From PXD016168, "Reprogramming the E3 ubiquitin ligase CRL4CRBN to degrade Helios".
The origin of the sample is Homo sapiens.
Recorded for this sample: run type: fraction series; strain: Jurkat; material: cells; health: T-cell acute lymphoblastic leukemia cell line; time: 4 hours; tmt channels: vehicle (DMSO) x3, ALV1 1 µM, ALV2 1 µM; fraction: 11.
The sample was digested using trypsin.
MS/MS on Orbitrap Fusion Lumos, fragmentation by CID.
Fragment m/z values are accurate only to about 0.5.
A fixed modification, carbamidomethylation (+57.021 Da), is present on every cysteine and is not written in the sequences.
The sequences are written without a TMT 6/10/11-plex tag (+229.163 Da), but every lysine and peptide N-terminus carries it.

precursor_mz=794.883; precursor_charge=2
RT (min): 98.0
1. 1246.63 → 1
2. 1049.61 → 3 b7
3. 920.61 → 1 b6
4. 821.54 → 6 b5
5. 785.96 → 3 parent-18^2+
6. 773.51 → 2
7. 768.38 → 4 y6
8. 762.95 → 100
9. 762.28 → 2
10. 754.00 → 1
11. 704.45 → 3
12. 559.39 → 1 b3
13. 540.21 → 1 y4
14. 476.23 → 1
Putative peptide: LSEFDVEMSM[Oxidation]R [0.45]; LSEFDVEM[Oxidation]SMR [0.45]
Protein: Thimet oligopeptidase (THOP1, P52888)
Location: 105-115
Organism: Homo sapiens